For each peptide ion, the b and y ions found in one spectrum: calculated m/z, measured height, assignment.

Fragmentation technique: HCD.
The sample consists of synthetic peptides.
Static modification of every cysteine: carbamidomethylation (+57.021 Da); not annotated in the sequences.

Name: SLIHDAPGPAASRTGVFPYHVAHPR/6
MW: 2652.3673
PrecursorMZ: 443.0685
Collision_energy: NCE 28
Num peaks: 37
136.59 4 y2 2+
175.12 9 y1
201.12 17 b2
205.12 3 y3 2+
272.17 22 y2
283.65 5 b5 2+
290.17 5 y5 2+
319.17 5 b6 2+
326.18 18 y8 3+
358.70 58 y6 2+
367.70 5 b7 2+
375.20 5 y9 3+
396.21 11 b8 2+
409.23 22 y3
427.23 4 y11 3+
440.23 19 y7 2+
451.27 8 b4
480.27 71 y4
488.76 68 y8 2+
541.95 21 y14 3+
559.29 6 b12 2+
562.29 14 y9 2+
565.63 69 y15 3+
566.29 47 b5
579.34 57 y5
589.31 100 y16 3+
621.66 31 y17 3+
637.33 58 b6
637.34 58 b13 2+
640.67 31 y18 3+
690.86 4 y12 2+
716.37 39 b15 2+
716.40 39 y6
765.90 8 b16 2+
791.40 21 b8
879.46 8 y7
976.51 6 y8

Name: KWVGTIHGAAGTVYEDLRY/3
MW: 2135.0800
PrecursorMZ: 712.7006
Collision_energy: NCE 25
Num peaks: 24
182.08 100 y1
315.18 20 b2
411.73 35 b7 2+
414.25 15 b3
429.70 13 y6 2+
440.25 37 b8 2+
451.27 67 y3
475.76 35 b9 2+
511.28 46 b10 2+
539.79 42 b11 2+
566.29 13 y4
590.32 45 b12 2+
639.85 39 b13 2+
695.34 65 y5
726.35 29 y13 2+
833.42 23 y15 2+
843.42 35 b16 2+
858.40 80 y6
861.93 29 y16 2+
911.46 81 y17 2+
1004.50 95 y18 2+
1115.54 37 y9
1186.57 17 y10
1314.63 20 y12

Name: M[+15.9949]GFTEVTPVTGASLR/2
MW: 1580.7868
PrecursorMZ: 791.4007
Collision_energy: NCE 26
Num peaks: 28
175.12 3 y1
205.06 20 b2
288.20 1 y2
352.13 48 b3
375.24 5 y3
400.73 1 y8 2+
446.27 2 y4
451.26 1 y9 2+
453.18 13 b4
503.29 8 y5
565.31 1 y11 2+
582.22 16 b5
604.34 12 y6
615.84 1 y12 2+
681.29 16 b6
689.37 1 y13 2+
703.41 2 y7
800.46 100 y8
879.39 1 b8
901.51 81 y9
978.46 1 b9
1000.58 39 y10
1079.51 1 b10
1129.62 24 y11
1207.57 1 b12
1230.67 38 y12
1377.74 3 y13
1434.76 2 y14

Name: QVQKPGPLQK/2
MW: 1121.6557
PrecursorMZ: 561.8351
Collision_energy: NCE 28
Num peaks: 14
147.11 14 y1
228.13 18 b2
275.17 7 y2
356.19 8 b3
448.27 9 y8 2+
485.31 5 y4
488.78 10 b9 2+
497.81 7 y9 2+
542.33 5 y5
639.38 100 y6
767.48 24 y7
848.50 5 b8
895.54 42 y8
976.56 7 b9

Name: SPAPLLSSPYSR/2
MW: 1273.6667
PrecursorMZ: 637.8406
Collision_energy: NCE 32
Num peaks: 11
175.12 25 y1
185.09 47 b2
256.13 31 b3
510.28 32 y9 2+
522.27 11 y4
609.30 28 y5
696.33 85 y6
809.42 57 y7
922.50 31 y8
1019.55 100 y9
1090.59 34 y10

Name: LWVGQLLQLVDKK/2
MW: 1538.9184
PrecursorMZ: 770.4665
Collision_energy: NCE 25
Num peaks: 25
147.11 9 y1
275.21 53 y2
300.17 89 b2
390.23 22 y3
399.24 16 b3
456.26 4 b4
489.30 10 y4
571.35 17 y10 2+
584.32 8 b5
602.39 15 y5
620.88 100 y11 2+
697.40 12 b6
697.41 12 b12 2+
713.92 28 y12 2+
730.45 13 y6
810.49 9 b7
843.53 28 y7
938.55 8 b8
956.61 28 y8
1051.63 13 b9
1084.67 8 y9
1141.69 92 y10
1150.70 12 b10
1240.76 74 y11
1265.73 34 b11

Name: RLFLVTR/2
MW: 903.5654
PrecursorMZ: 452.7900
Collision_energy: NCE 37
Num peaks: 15
175.12 100 y1
265.68 1 b4 2+
270.19 6 b2
276.17 10 y2
315.21 1 b5 2+
318.20 1 y5 2+
365.73 1 b6 2+
375.24 13 y3
417.26 27 b3
488.32 21 y4
530.34 58 b4
629.41 29 b5
635.39 48 y5
730.46 8 b6
748.47 38 y6

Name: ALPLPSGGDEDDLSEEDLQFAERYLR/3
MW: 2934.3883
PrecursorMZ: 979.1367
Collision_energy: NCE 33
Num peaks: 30
175.12 14 y1
185.13 14 b2
282.18 38 b3
288.20 2 y2
304.19 2 y4 2+
395.27 3 b4
451.27 4 y3
598.33 19 y9 2+
607.37 4 y4
655.85 2 y10 2+
720.37 4 y11 2+
784.89 3 y12 2+
828.40 13 y13 2+
884.95 33 y14 2+
942.46 28 y15 2+
954.52 1 y7
999.97 13 y16 2+
1064.50 23 y17 2+
1082.57 2 y8
1122.01 4 y18 2+
1150.52 9 y19 2+
1179.03 28 y20 2+
1195.66 13 y9
1222.55 37 y21 2+
1271.07 100 y22 2+
1310.69 2 y10
1327.61 6 y23 2+
1367.63 2 b14
1376.14 11 y24 2+
1768.89 1 y14

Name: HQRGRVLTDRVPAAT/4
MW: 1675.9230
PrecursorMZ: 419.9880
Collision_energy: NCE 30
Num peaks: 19
120.07 36 y1
191.10 5 y2
266.12 1 b2
318.18 4 b5 2+
359.19 1 y4
367.71 1 b6 2+
407.23 17 b10 3+
422.23 1 b3
424.25 1 b7 2+
440.25 10 b11 3+
458.26 1 y5
472.60 11 b12 3+
496.28 100 b13 3+
513.96 2 y14 3+
519.96 67 b14 3+
532.29 8 b9 2+
610.34 1 b10 2+
708.40 1 b12 2+
743.92 3 b13 2+

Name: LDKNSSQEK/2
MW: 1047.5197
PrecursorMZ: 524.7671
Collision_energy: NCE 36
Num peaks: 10
147.11 100 y1
276.16 7 y2
387.19 9 b7 2+
410.71 24 y7 2+
468.23 38 y8 2+
491.25 13 y4
578.28 41 y5
692.32 75 y6
820.42 23 y7
935.44 13 y8

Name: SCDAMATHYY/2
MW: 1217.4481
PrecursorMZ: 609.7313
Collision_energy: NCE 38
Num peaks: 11
182.08 30 y1
248.07 88 b2
345.14 30 y2
363.10 98 b3
434.13 22 b4
482.20 100 y3
583.25 35 y4
654.29 28 y5
785.33 21 y6
856.37 15 y7
971.39 24 y8

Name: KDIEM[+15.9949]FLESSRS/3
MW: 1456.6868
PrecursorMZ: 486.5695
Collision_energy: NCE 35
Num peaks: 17
106.05 20 y1
218.61 2 y4 2+
243.63 1 b4 2+
244.13 8 b2
262.15 7 y2
317.15 19 b5 2+
349.18 15 y3
357.21 8 b3
436.22 55 y4
447.23 1 b7 2+
486.26 37 b4
565.26 100 y5
633.29 26 b5
678.34 15 y6
780.36 22 b6
825.41 3 y7
893.44 2 b7

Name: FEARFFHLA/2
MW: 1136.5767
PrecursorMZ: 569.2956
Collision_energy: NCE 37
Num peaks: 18
203.14 18 y2
277.12 9 b2
326.17 1 b5 2+
340.20 7 y3
348.16 1 b3
395.72 1 y6 2+
399.70 1 b6 2+
431.24 3 y7 2+
468.23 31 b7 2+
495.76 1 y8 2+
504.26 16 b4
524.77 3 b8 2+
651.32 22 b5
790.44 2 y6
798.39 100 b6
861.47 10 y7
935.45 49 b7
990.52 7 y8

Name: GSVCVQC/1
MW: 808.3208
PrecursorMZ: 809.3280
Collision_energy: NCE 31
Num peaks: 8
145.06 2 b2
179.05 10 y1
244.13 7 b3
307.11 100 y2
404.16 28 b4
503.23 30 b5
566.21 4 y4
631.29 16 b6